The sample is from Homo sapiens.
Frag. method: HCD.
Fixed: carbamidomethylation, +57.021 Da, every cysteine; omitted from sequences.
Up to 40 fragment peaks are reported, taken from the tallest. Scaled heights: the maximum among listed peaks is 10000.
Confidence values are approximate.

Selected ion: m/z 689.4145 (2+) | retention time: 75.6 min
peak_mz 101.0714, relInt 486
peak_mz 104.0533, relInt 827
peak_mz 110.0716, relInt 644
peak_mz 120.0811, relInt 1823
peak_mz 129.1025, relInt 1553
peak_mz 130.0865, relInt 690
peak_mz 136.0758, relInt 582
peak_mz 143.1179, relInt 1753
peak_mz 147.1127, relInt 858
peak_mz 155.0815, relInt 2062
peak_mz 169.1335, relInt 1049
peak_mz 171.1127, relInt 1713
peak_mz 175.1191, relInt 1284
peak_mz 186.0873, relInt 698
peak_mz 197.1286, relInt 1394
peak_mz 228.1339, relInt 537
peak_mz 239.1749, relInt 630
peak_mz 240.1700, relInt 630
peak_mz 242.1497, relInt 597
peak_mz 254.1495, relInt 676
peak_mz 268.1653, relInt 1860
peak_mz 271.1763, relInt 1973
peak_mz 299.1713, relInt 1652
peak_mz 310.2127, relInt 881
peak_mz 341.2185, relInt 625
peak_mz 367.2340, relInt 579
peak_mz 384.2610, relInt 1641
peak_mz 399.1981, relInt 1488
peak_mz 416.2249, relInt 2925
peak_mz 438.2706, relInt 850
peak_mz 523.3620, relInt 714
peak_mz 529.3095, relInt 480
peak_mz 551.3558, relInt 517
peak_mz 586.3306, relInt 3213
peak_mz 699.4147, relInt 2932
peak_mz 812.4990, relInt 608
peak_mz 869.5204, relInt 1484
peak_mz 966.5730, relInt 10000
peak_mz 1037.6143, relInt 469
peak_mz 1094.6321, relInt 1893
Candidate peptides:
#1 GLLGAPGILGLPGSR - 99%
Molecular formula: C62H108N18O17
Intensity explained: 64%
Protein match: Collagen alpha-2(I) chain (COL1A2, P08123)
Protein positions: 865-879
Taxon: Homo sapiens
Precursor neutral mass: 1376.814 Da
Residues whose order the peaks leave open: G1-L2, P12-S14
Peak annotations: y1 = 175.1191, y4 = 416.2249, y5 = 529.3095, y6 = 586.3306, y7 = 699.4147, y8 = 812.4990, y9 = 869.5204, y10 = 966.5730, y11 = 1037.6143, y12 = 1094.6321, b2 = 171.1127, b4 = 341.2185, y4-NH3 = 399.1981, a2 = 143.1179, int. PG = 155.0815, int. LGA = 242.1497, int. PGI = 268.1653, int. PGILG = 438.2706, int. PGILGL = 551.3558